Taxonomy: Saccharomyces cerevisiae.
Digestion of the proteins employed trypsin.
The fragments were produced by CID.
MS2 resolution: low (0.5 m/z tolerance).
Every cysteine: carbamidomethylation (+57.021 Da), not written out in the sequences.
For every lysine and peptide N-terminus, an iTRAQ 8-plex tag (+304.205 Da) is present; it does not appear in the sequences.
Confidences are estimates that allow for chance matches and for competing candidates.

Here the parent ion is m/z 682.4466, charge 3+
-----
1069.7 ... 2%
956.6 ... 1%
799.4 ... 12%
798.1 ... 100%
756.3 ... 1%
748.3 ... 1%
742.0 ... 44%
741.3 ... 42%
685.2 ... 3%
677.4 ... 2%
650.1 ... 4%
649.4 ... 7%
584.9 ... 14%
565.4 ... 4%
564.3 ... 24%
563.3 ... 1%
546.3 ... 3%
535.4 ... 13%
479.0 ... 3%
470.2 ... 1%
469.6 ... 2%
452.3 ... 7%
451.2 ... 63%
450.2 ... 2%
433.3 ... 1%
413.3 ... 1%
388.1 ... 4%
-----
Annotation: {"451.2": "y1", "564.3": "y2", "677.4": "y3", "956.6": "b6", "479.0": "b6²⁺", "1069.7": "b7", "535.4": "b7²⁺", "584.9": "b8²⁺", "649.4": "b9²⁺", "685.2": "b10²⁺", "741.3": "b11²⁺", "798.1": "b12²⁺", "546.3": "y2-H2O", "452.3": "y1+i", "565.4": "y2+i"}
Putative peptide: PILQSLIVEALLK
Estimated probability: 99%
Mods: only the fixed ones | Molecular formula: C82[13C]14H169N21[15N]2O24 | Calculated mass: 2044.3121 Da | Mass error: +2.9 ppm | Share of listed intensity explained: 79% | Bond coverage: 7 of 12 | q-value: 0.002 | From protein: V-type proton ATPase subunit E (VMA4, P22203) | Neutral mass: 2044.318 Da